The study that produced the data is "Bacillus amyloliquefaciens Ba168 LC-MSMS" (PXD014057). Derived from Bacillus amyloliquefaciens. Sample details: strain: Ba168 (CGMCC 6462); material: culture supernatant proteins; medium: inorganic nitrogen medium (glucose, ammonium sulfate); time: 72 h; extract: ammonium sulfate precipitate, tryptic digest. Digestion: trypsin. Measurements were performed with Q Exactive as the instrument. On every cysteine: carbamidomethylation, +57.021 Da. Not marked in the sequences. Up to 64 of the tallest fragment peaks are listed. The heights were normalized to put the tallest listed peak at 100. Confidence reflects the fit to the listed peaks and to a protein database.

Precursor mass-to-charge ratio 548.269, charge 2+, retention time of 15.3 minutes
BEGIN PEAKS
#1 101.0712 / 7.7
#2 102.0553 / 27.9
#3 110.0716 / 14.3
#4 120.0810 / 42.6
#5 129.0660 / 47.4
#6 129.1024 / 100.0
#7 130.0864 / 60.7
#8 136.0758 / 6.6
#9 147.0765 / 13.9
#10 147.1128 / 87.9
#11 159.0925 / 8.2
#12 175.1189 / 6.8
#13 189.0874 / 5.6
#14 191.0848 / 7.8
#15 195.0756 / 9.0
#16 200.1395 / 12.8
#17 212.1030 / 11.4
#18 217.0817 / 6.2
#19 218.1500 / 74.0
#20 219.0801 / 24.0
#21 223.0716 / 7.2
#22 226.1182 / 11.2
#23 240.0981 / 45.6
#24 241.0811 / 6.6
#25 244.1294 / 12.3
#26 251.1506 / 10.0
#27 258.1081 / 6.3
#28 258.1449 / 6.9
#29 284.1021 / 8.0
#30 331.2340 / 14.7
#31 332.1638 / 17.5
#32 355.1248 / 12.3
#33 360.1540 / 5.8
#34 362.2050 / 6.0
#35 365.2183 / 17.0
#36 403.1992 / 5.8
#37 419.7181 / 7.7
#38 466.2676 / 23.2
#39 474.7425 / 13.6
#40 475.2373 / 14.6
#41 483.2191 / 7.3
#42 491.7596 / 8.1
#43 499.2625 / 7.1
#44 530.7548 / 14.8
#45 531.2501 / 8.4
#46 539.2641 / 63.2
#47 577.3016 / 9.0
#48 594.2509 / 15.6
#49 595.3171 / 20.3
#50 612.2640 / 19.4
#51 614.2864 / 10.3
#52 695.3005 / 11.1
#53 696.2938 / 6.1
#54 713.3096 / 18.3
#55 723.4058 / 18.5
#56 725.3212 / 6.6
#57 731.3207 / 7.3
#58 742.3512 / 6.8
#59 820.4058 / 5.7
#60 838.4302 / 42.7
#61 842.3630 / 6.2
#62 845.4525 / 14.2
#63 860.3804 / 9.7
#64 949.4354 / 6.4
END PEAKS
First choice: EQDKETFAK
Conf.: 99%
Modified residues: none
Molecular formula: C47H74N12O18
Bond coverage: 6 of 8
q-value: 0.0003
Observed mass: 1094.523 Da
Stretches of unproven order: E1-Q2, K4-E5
Annotation: y1-H2O 129.1024, y1 147.1128, y2 218.1500, parent-H2O++ 539.2641, y1-NH3 130.0864, b2-H2O 240.0981, y7 838.4302, imm. F 120.0810, a1 102.0553, y4 466.2676, b5-H2O 612.2640, y6 723.4058, b6-H2O 713.3096, y3 365.2183, y8-NH3++ 475.2373, y8-H2O++ 474.7425, y2-H2O 200.1395, internal-DK 244.1294, b3-H2O 355.1248, b7-H2O 860.3804, y5-H2O 577.3016, imm. Q 101.0712, y7++ 419.7181, b4-H2O 483.2191, b6 731.3207, internal-KE 258.1449, b2-NH3 241.0811, b8 949.4354, b2 258.1081, y6++ 362.2050